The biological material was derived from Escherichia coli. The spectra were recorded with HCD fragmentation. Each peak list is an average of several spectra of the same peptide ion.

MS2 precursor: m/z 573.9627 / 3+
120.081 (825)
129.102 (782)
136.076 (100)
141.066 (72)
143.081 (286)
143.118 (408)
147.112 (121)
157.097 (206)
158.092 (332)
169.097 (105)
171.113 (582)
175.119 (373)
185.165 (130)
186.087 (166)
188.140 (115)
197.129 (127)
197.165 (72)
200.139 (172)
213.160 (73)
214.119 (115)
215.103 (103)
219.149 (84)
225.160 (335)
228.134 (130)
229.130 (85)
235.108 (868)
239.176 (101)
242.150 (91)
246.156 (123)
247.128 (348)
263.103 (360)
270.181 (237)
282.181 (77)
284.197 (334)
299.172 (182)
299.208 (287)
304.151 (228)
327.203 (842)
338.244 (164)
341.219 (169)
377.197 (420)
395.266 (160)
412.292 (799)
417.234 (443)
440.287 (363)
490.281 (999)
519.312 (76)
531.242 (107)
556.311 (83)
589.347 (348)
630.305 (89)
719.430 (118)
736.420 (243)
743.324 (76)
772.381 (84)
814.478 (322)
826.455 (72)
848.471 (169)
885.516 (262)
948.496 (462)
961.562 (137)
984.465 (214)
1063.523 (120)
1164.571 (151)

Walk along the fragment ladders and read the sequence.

A neutral mass of 1718.866 Da follows from the precursor at m/z 573.9627 with charge 3+.

y ions, from the C-terminus, starting at water plus a proton (19.018):
y1 175.119: +156.101 = R
y2 246.156: +71.037 = A
y3 377.197: +131.041 = M
y4 490.281: +113.084 = L/I
y5 589.347: +99.066 = V
y6 736.420: +147.073 = F
y8 948.496: +212.076 = a mass that would fit D + P
y9 1063.523: +115.027 = D
y10 1164.571: +101.048 = T
Taking the last y ion from MH+ leaves 555.30 = a gap that this step does not resolve

From the N-terminus, the b series, with one proton (1.007) as its origin:
b2 143.081: +142.074 = tentatively A + A
b3 242.150: +99.069 = V
b(n) 556.311: +314.161 = a mass that would fit K + W
b(n) 772.381: +216.070 = a mass that would fit D + T, or E + S
b(n) 984.465: +212.084 = a mass that would fit D + P

Result: {142.074}V{314.161}TD{212.084}FVLMAR, incomplete where a mass is shown. Read L as L or I.

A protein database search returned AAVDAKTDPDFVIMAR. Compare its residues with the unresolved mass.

AA weighs 142.074, for the gap of 142.074.
DAK weighs 314.159, for the gap of 314.161.
PD weighs 212.080, for the gap of 212.084.
The whole peptide comes to 1718.866 Da, against 1718.866 measured.

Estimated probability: 0.99
Fragment ions:
ion	m/z
y1	175.119
y2	246.156
y3	377.197
y4	490.281
y5	589.347
y6	736.420
y8	948.496
y9	1063.523
y10	1164.571
b2	143.081
b3	242.150
b6	556.311
b8	772.381
b10	984.465
y1-NH3	158.092
y2-NH3	229.130
Imm-F	120.081